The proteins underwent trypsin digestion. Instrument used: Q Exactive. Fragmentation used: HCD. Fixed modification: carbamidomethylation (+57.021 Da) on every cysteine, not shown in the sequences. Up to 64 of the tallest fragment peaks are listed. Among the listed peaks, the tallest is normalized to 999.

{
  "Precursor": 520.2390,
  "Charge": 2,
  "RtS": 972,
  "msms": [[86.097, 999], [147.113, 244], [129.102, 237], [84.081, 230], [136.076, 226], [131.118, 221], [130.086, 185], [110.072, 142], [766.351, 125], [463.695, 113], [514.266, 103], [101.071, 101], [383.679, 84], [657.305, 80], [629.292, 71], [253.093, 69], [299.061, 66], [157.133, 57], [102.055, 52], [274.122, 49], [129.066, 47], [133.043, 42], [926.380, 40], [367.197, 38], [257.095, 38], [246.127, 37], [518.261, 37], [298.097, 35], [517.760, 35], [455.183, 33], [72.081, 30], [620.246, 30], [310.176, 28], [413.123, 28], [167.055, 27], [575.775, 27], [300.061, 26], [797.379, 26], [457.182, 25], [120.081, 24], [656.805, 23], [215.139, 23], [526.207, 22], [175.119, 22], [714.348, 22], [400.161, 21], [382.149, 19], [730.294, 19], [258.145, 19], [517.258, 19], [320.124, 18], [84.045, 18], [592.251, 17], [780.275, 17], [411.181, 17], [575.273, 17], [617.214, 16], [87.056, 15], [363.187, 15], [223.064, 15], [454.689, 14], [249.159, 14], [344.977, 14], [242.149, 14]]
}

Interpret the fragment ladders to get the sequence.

Taking the precursor at m/z 520.2390 with its charge of 2+, we get a neutral mass of 1038.463 Da.

In the y series, reading runs from the C-terminus and begins at water plus a proton (19.018):
y1 147.113: +128.095 = K
y2 310.176: +163.063 = Y
y3 367.197: +57.021 = G
y4 514.266: +147.069 = F
y5 629.292: +115.026 = D
y6 766.351: +137.059 = H
y7 926.380: +160.029 = C(+57.02)
Final y -> MH+: 113.09 = L/I

b series read N-terminus first; origin at a proton (1.007):
b2 274.122: +273.115 = a gap that fits C(+57.02) + L/I, or S + W (order open)
b3 411.181: +137.059 = H
b4 526.207: +115.026 = D
b6 730.294: +204.087 = a gap that fits F + G (order open)
Subtract the last b ion from the whole peptide (MH+, less water): 291.17 = a gap that fits K + Y (order open)

The peptide comes out as LCHDFGYK, calculated mass 1038.459 Da. Telling L from I takes more than these masses.

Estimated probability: 99%
Peak labels: [(84.081, "imm(K-NH3)"), (86.097, "imm(L/I)"), (110.072, "imm(H)"), (120.081, "imm(F)"), (129.102, "y1-H2O"), (130.086, "y1-NH3"), (133.043, "imm(C(cam))"), (136.076, "imm(Y)"), (147.113, "y1"), (246.127, "a2"), (253.093, "internal HD"), (274.122, "b2"), (298.097, "internal CH"), (310.176, "y2"), (320.124, "internal DFG"), (367.197, "y3"), (383.679, "y6++"), (400.161, "internal HDF"), (411.181, "b3"), (413.123, "internal CHD"), (454.689, "y7-H2O++"), (455.183, "y7-NH3++"), (457.182, "internal HDFG"), (463.695, "y7++"), (514.266, "y4"), (526.207, "b4"), (629.292, "y5"), (730.294, "b6"), (766.351, "y6"), (926.380, "y7")]